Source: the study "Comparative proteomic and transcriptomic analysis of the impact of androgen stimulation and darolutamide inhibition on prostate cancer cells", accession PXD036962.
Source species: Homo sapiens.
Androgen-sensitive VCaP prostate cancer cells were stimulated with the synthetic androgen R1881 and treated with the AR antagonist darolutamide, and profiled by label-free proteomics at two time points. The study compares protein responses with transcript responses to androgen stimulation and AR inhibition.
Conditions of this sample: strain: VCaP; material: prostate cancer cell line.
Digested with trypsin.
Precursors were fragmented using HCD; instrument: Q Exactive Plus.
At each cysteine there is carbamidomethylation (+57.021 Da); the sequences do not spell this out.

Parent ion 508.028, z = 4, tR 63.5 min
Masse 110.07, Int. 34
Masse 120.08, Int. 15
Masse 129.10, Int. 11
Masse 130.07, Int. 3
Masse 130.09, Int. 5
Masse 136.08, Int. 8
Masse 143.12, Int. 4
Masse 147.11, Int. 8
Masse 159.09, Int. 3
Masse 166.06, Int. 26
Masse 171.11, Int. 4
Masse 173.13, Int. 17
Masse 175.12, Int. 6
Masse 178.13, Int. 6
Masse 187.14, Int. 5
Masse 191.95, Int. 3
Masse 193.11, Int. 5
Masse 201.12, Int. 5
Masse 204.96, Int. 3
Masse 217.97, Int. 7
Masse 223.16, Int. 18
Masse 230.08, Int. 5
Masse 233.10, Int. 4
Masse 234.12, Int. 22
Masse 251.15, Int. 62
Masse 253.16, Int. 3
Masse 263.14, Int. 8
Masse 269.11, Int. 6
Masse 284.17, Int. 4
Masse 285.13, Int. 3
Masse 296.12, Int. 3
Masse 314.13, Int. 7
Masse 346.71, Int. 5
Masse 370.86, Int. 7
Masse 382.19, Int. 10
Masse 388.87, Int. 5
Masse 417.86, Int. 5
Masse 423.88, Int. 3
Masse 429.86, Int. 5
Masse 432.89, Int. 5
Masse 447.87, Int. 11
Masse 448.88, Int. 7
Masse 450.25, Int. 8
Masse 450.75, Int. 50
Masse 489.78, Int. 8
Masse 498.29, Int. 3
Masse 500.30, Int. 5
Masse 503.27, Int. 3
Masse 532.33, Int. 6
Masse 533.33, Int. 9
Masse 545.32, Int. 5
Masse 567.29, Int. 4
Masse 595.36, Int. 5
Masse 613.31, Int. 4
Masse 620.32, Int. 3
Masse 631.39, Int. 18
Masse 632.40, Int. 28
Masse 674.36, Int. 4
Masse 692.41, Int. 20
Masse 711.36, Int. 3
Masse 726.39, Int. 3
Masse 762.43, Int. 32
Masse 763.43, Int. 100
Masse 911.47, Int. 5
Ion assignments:
ion	m/z
y1+ +K	147.11
y2+ +H	284.17
y5+ +PTI	595.36
y6+ +P	692.41
y6++	346.71
y9++ +PTD	503.27
b2+ +SI	201.12
b5+ +FHQ	613.31
b6+ +L	726.39
b8+ +AN	911.47
y1-H2O+	129.10
y1-NH3+	130.09
b4-H2O++	234.12
a2+	173.13
int(PTD-H2O)	296.12
int(PTD)	314.13
immonium H	110.07
immonium F	120.08
Proposed sequence: SIFHQLANLPTDPPTIHK (confident, 99%)
Modified residues: none | Formula: C93H145N25O26 | Intensity explained: 24% | Bond coverage: 9 of 17